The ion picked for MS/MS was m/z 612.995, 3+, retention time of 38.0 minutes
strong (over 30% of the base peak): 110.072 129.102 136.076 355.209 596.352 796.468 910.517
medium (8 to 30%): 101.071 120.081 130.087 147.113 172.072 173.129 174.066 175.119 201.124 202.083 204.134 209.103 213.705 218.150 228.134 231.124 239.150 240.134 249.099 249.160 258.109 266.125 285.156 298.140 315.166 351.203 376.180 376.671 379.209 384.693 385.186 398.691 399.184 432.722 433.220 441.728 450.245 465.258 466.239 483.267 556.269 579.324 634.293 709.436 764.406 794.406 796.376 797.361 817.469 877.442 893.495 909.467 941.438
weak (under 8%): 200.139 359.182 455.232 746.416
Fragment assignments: 101.071 = a1 | 110.072 = H immonium | 120.081 = b2-H2O²⁺ | 129.102 = y1-H2O | 130.087 = y1-NH3 | 136.076 = Y immonium | 147.113 = y1 | 200.139 = y2-H2O | 201.124 = y2-NH3 | 202.083 = int. NS | 209.103 = int. HA | 218.150 = y2 | 228.134 = int. LN | 239.150 = b2-H2O | 240.134 = b2-NH3 | 258.109 = int. QE | 266.125 = int. HQ | 315.166 = int. LNS | 355.209 = y3 | 379.209 = int. LQH | 398.691 = b6-H2O²⁺ | 399.184 = b6-NH3²⁺ | 450.245 = int. LQHA | 455.232 = b7-H2O²⁺ | 465.258 = y4-H2O | 466.239 = y4-NH3 | 483.267 = y4 | 579.324 = y5-NH3 | 596.352 = y5 | 634.293 = b5-NH3 | 709.436 = y6 | 796.376 = b6-H2O | 796.468 = y7 | 797.361 = b6-NH3 | 909.467 = b7-H2O | 910.517 = y8
Ranked matches:
* QKHQEYLNSILQHAK (0.99)
Modifications: none
Elemental formula: C81H129N25O24
Neutral mass: 1835.963 Da
Order not fixed by the main ion series: Q1-L7

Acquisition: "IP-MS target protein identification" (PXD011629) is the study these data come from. The sample: material: SDS-PAGE gel band of immunoprecipitate; treatment: immunoprecipitation with monoclonal antibody; extract: antibody pull-down, in-gel digest. Peptides were produced with trypsin as the protease. Fragmentation | HCD.